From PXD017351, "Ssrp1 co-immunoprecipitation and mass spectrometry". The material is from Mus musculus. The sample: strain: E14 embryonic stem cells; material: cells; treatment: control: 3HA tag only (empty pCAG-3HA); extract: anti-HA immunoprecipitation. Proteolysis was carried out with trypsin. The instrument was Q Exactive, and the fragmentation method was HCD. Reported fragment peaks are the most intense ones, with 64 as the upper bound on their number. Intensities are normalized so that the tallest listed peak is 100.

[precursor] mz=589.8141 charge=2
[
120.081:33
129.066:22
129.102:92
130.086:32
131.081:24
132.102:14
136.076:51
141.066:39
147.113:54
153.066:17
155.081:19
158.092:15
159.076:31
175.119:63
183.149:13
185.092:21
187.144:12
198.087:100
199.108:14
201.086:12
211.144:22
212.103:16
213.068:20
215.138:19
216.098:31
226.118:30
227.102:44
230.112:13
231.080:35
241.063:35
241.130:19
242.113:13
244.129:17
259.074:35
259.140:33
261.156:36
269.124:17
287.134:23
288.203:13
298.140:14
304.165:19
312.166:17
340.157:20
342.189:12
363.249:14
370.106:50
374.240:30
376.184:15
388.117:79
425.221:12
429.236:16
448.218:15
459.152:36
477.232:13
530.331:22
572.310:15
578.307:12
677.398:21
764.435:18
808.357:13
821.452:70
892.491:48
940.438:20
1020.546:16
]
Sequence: GTGAAGSFK(+27.99)LNK
Assignment confidence: 0.90
PTMs: formylation on K9
Chemical formula: C51H83N15O17
Precursor error: +3.8 ppm
Share of listed intensity explained: 47%
Source protein: Histone H1.1 (H1-1, P43275)
Protein positions: 100-111
Measured neutral mass: 1177.614 Da
Residues the ladder does not order: G1-T2
Peaks accounted for: 120.081 [Imm-F] | 129.102 [y1-18] | 130.086 [y1-17] | 131.081 [a2] | 141.066 [b2-18] | 147.113 [y1] | 159.076 [b2] | 198.087 [b3-18] | 212.103 [internal-TGA-18] | 216.098 [b3] | 230.112 [internal-TGA] | 244.129 [y2-17] | 259.140 [a4] | 261.156 [y2] | 269.124 [b4-18] | 287.134 [b4] | 374.240 [y3] | 448.218 [internal-GSFK(+27.99)] | 530.331 [y4] | 677.398 [y5] | 764.435 [y6] | 821.452 [y7] | 892.491 [y8] | 1020.546 [y10]